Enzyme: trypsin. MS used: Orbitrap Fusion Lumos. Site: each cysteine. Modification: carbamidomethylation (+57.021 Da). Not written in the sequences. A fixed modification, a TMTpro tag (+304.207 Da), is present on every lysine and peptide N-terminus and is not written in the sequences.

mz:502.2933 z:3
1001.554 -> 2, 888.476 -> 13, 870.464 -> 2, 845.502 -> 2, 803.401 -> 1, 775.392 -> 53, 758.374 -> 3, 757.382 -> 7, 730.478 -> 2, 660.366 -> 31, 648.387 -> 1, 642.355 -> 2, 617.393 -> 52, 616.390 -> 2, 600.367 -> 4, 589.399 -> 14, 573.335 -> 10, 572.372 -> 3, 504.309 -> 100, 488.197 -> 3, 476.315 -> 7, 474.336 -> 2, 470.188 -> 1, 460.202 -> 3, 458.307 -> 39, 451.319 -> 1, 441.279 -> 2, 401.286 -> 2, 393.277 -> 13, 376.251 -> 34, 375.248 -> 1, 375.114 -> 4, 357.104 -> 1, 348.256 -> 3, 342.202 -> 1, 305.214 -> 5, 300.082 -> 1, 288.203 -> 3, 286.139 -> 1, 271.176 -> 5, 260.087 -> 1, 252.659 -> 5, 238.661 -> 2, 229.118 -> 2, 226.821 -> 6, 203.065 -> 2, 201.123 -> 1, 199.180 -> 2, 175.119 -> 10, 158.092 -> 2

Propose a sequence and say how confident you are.
#1 AQLLDSDGLLR: 99%

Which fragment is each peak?
y1-NH3 158.092, y1 175.119, int(LD-CO) 201.123, int(DS) 203.065, int(LD) 229.118, int(SDG) 260.087, y2-NH3 271.176, int(DGL) 286.139, y2 288.203, intact tag 305.214, int(LLD) 342.202, a1 348.256, int(DSDG) 375.114, b1 376.251, y3 401.286, y4-NH3 441.279, y4 458.307, a2 476.315, b2 504.309, y5 573.335, a3 589.399, b3-NH3 600.367, b3 617.393, y6-H2O 642.355, y6 660.366, b4 730.478, y7-H2O 757.382, y7 775.392, b5 845.502, y8-H2O 870.464, y8 888.476, y9 1001.554

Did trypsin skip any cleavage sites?
There are none.

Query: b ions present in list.
b1, b2, b3, b4 and b5.

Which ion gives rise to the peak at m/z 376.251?
What appears at m/z 376.251 is b1, namely the first residue (A), charge 1+.

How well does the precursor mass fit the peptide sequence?
Theory gives m/z 502.2933; the error is then -0.1 ppm.